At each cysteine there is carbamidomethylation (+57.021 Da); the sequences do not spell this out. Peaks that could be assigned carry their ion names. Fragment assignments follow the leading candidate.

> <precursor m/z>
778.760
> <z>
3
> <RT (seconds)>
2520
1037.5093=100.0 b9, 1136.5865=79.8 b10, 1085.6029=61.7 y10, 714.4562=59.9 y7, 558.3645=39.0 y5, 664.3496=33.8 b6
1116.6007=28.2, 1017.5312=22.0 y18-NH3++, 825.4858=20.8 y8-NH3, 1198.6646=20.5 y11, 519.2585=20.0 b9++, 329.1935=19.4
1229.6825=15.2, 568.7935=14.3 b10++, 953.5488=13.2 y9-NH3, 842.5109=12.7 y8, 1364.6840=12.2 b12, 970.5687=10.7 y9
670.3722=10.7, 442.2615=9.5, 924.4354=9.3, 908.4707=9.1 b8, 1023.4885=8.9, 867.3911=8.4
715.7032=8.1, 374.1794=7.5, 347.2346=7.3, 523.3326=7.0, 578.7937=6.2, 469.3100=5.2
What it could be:
1. GILQHDPFEVLDQQGVGQLIK: fairly confident, 90%
Chemical formula: C105H168N28O32
Calculated mass: 2333.2379 Da
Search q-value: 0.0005
Observed mass: 2333.258 Da
Order not fixed by the main ion series: G1-D6, P7-F8, G15-V16, G17-K21

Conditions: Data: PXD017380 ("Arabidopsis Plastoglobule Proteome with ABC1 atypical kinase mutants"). The biological material was derived from Arabidopsis thaliana. Recorded for this sample: strain: Col-0; time: 2.5 weeks growth; medium: soil, 16 hour photoperiod. Cleavage enzyme: trypsin. Instrument | Q Exactive.